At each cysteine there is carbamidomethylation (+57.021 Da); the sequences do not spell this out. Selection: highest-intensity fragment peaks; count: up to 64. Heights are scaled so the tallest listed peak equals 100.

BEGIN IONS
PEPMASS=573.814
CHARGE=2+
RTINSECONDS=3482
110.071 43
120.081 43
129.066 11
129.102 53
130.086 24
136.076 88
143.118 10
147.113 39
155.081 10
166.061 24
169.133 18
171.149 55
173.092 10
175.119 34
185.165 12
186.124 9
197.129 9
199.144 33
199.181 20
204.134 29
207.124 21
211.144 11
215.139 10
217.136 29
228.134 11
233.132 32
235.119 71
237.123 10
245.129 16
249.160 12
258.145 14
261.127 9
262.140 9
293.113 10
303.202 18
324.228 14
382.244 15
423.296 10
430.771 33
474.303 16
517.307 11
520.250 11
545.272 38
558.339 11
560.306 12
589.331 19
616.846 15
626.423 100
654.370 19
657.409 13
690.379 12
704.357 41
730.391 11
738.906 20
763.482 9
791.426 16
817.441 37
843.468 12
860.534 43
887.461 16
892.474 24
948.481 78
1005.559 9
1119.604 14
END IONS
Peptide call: VVMIDDSIVR (99%)
Elemental formula: C49H87N13O16S
Monoisotopic mass: 1145.6114 Da
Backbone bonds with an ion: 6 of 9
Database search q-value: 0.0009
From protein: Amidophosphoribosyltransferase (purF, A0A857DGT2)
Taxon: Dehalobacter restrictus
Measured neutral mass: 1145.613 Da
Order taken from the database: S7-V9
What each peak is: 171.15 = a(2), 175.12 = y(1), 199.14 = b(2), 474.30 = y(4), 589.33 = y(5), 704.36 = y(6), 817.44 = y(7), 948.48 = y(8)
Likely interfering peptide: EAYEAGAQPFLNITHHTLQR [z=4] - 517.31 = y(4), 654.37 = y(5), 791.43 = y(6), 892.47 = y(7), 1005.56 = y(8), 1119.60 = y(9)

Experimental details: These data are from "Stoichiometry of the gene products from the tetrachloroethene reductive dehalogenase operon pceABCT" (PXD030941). Sample: Dehalobacter restrictus. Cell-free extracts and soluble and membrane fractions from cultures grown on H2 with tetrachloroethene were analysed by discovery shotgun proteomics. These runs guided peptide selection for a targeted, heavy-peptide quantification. Proteins were proteolysed with trypsin. Instrument and fragmentation method: Orbitrap Exploris 480, HCD.